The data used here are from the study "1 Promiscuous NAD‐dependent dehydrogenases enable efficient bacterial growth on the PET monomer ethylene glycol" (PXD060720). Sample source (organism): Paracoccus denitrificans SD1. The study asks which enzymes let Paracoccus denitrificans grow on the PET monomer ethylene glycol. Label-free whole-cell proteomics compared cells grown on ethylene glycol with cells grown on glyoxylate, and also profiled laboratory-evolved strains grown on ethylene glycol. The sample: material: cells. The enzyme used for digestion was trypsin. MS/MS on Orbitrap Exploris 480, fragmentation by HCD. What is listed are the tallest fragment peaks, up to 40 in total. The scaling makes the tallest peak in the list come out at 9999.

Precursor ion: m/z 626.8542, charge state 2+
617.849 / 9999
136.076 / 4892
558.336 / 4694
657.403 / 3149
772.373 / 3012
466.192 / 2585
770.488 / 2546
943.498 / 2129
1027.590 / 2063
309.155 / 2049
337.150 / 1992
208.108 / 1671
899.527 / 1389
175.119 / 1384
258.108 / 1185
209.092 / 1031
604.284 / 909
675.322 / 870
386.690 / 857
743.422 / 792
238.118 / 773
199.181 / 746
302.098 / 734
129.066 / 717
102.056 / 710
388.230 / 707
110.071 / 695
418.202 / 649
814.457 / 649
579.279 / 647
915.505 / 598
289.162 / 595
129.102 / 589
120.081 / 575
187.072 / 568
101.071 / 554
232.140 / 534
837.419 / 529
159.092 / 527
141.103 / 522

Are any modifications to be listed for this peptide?
No modifications to list.

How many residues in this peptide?
A total of 12 residues.

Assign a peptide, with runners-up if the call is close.
QPGAELVGLVNR
Reliability: very high

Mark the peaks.
m/z 101.071: a1
m/z 102.056: imm. E
m/z 129.066: GA internal
m/z 175.119: y1
m/z 208.108: b2-H2O
m/z 209.092: b2-NH3
m/z 258.108: GAE internal
m/z 289.162: y2
m/z 337.150: b4-NH3
m/z 388.230: y3
m/z 466.192: b5-NH3
m/z 558.336: y5
m/z 579.279: b6-NH3
m/z 617.849: prec-H2O++
m/z 657.403: y6
m/z 770.488: y7
m/z 899.527: y8
m/z 1027.590: y10

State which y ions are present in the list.
y1, y2, y3, y5, y6, y7, y8 and y10.

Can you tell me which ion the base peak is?
The peak at m/z 617.849 belongs to prec-H2O++, i.e. the whole peptide after loss of water.

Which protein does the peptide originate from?
Oxidoreductase domain protein (Pden_2957, A1B697), residues 22 to 33.

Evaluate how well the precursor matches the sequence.
Error +0.2 ppm vs. calculated m/z 626.8540.